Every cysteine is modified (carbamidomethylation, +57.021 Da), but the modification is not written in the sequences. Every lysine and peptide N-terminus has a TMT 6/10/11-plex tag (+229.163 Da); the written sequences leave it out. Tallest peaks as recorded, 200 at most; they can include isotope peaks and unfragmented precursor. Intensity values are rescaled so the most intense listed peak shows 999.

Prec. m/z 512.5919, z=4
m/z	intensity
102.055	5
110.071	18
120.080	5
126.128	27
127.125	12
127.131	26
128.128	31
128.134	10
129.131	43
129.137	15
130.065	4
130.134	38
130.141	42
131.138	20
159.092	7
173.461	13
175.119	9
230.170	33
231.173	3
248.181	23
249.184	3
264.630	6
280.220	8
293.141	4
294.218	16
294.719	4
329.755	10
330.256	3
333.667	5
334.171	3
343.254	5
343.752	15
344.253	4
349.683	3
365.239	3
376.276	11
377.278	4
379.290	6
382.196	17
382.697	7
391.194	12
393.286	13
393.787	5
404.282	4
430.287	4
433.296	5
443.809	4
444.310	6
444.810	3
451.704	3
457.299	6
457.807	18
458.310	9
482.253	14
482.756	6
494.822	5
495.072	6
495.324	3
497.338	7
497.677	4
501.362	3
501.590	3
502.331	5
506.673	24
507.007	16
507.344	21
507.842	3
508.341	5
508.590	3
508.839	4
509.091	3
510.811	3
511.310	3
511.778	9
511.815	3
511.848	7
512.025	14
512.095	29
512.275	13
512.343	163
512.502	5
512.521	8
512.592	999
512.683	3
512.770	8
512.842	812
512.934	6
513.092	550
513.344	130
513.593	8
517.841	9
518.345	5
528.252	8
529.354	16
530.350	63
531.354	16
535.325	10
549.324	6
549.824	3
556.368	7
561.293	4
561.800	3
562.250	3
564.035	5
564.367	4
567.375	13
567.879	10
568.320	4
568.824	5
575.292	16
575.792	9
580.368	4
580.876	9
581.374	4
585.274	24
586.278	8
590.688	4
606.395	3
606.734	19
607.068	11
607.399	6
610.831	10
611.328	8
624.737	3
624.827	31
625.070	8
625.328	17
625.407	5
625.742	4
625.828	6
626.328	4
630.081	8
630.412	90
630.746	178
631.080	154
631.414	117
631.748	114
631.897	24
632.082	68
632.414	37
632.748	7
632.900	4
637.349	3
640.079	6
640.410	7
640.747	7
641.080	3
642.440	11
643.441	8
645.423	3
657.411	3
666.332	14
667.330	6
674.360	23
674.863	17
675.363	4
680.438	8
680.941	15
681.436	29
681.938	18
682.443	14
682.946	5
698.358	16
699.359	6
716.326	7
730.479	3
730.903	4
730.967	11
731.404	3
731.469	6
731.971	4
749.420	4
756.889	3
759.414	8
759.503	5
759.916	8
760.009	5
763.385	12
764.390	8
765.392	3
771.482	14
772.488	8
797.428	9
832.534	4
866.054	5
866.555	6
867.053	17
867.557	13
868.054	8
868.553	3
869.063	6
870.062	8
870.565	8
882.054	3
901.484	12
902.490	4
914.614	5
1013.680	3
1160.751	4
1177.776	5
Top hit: KVVEVFKPGK
How sure: 99%
Modifications: only the fixed ones | Chemical formula: C86[13C]16H171N17[15N]4O21 | Precursor mass error: +0.4 ppm | Matched intensity: 66% | From protein: S-adenosylmethionine decarboxylase proenzyme (AMD1, P17707) | Protein positions: 270-279 | Observed mass: 2046.338 Da | Order not shown by the fragments: none
Explained peaks: 102.055 = imm. E, 120.080 = imm. F, 126.128 = tag reporter, 127.125 = tag reporter, 127.131 = tag reporter, 128.128 = tag reporter, 128.134 = tag reporter, 129.131 = tag reporter, 129.137 = tag reporter, 130.134 = tag reporter, 130.141 = tag reporter, 131.138 = tag reporter, 230.170 = whole tag, 231.173 = whole tag+i, 294.218 = b1^2, 294.719 = b1^2+i, 343.752 = b2^2, 344.253 = b2^2+i, 376.276 = y1, 377.278 = y1+i, 393.286 = b3^2, 393.787 = b3^2+i, 433.296 = y2, 444.310 = y4^2, 444.810 = y4^2+i, 457.807 = b4^2, 458.310 = b4^2+i, 506.673 = b7^3, 507.007 = b7^3+i, 507.344 = b5^2, 507.842 = b5^2+i, 512.343 = y3-H2O, 512.592 = p^4, 512.842 = p^4+i, 513.092 = p^4+2i, 513.344 = p^4+3i, 517.841 = y5^2, 518.345 = y5^2+i, 530.350 = y3, 531.354 = y3+i, 567.375 = y6^2, 567.879 = y6^2+i, 580.876 = b6^2, 581.374 = b6^2+i, 631.897 = y7^2, 681.436 = y8^2, 681.938 = y8^2+i, 682.443 = y8^2+2i, 682.946 = y8^2+3i, 730.967 = y9^2, 731.469 = y9^2+i, 731.971 = y9^2+2i, 759.503 = b7^2, 760.009 = b7^2+i, 914.614 = b4, 1013.680 = b5, 1160.751 = b6

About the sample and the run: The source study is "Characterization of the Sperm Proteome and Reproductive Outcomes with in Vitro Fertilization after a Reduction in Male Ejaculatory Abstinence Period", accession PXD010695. Source species: Homo sapiens. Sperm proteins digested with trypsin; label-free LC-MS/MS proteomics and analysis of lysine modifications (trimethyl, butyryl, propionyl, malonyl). Recorded for this sample: material: sperm from semen; clinical group: normal. The enzyme used for digestion was trypsin. The instrument was Orbitrap Fusion, and the fragmentation method was HCD.